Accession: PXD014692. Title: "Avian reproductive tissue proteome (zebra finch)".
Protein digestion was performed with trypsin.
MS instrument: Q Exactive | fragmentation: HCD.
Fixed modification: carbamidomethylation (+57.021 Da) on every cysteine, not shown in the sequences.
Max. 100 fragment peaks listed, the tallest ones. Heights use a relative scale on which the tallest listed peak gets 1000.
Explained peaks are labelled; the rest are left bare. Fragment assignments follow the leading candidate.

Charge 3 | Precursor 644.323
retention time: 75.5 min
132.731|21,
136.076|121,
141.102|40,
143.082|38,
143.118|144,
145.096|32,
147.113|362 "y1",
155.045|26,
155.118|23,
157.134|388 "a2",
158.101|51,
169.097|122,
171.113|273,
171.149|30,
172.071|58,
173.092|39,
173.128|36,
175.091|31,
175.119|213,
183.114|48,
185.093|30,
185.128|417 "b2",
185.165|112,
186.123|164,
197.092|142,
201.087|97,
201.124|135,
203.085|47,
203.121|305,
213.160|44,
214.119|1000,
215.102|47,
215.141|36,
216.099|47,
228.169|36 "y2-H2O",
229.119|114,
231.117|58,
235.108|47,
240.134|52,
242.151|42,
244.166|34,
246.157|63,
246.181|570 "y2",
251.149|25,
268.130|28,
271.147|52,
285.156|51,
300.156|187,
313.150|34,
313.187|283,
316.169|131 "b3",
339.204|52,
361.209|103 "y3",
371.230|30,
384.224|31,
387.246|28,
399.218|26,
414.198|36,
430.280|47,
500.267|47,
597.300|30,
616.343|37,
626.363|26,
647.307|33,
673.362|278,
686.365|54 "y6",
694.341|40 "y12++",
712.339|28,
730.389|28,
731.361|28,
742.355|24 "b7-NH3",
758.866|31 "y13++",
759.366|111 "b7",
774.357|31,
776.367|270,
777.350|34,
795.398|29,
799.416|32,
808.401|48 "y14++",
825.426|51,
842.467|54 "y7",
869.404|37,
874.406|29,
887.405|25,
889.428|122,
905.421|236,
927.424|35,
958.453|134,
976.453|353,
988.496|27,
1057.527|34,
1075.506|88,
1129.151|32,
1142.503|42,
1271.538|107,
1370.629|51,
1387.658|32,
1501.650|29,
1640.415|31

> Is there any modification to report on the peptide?
Negative.

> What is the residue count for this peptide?
It contains 17 residues.

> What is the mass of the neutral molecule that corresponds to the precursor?
Evaluating 3 × (m/z − 1.00728) gives 1929.947 Da.

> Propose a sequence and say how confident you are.
LAMVETNSQDRPLDDVK
Estimated confidence: 99%
Close rivals: none

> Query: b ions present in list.
b2, b3 and b7.

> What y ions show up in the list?
y1, y2, y3, y6, y7, y12, y13 and y14.

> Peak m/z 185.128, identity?
m/z 185.128, ion b2, the first 2 residues (LA), charge 1+.